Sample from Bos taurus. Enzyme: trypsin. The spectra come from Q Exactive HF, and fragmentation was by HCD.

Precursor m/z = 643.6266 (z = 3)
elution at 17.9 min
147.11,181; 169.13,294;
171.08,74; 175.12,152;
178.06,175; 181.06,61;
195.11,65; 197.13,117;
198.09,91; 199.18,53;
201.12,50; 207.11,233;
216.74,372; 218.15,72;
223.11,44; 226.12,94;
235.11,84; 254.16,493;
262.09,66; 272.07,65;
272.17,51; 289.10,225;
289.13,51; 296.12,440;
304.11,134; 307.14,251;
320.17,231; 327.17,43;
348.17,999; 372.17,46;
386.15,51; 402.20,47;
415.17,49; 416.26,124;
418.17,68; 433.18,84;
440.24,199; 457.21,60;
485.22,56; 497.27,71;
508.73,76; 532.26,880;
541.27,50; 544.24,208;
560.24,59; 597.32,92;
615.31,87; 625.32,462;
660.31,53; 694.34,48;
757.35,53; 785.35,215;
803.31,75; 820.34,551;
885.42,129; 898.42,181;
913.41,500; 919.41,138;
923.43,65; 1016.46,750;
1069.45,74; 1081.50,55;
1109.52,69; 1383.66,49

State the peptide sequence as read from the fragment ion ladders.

Precursor (3+) at m/z 643.6266: neutral mass 1927.858 Da.

For the y series, read from the C-terminus and start from water plus a proton (19.018):
y1 147.11: +128.09 = K
y2 307.14: +160.03 = C(+57.02)
y4 532.26: +225.12 = a gap consistent with P + Q
y5 660.31: +128.05 = Q
y6 820.34: +160.03 = C(+57.02)
y7 919.41: +99.07 = V
y8 1016.46: +97.05 = P
MH+ exceeds the last y ion by 912.41, corresponding to an open gap

Take a proton (1.007) as the start and read the b series from the N-terminus:
b2 254.16: +253.15 = a gap consistent with P + R
b3 440.24: +186.08 = W
b4 497.27: +57.03 = G
b5 625.32: +128.05 = Q
b6 785.35: +160.03 = C(+57.02)
b7 913.41: +128.06 = Q
b9 1109.52: +196.11 = a gap consistent with P + V

That gives [gap 253.15]WGQC[+57.0215]QPVC[+57.0215]Q[gap 225.12]C[+57.0215]K; these steps do not settle the rest.

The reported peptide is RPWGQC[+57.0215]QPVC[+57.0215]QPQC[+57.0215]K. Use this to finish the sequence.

253.15 = RP (calculated 253.154)
225.12 = PQ (calculated 225.111)
The peptide's calculated mass is 1927.860 Da.

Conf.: 99%
Assignments:
* 147.11 = y1
* 169.13 = internal PV-CO
* 197.13 = internal PV
* 226.12 = internal QP
* 254.16 = b2
* 289.10 = internal QC[+57.0215]
* 289.13 = y2-H2O
* 307.14 = y2
* 372.17 = internal WGQ
* 386.15 = internal C[+57.0215]QP
* 418.17 = y3-NH3
* 440.24 = b3
* 457.21 = b7²⁺
* 485.22 = internal C[+57.0215]QPV
* 497.27 = b4
* 508.73 = y8²⁺
* 532.26 = y4
* 625.32 = b5
* 660.31 = y5
* 785.35 = b6
* 803.31 = y6-NH3
* 820.34 = y6
* 885.42 = a7
* 913.41 = b7
* 919.41 = y7
* 1016.46 = y8
* 1109.52 = b9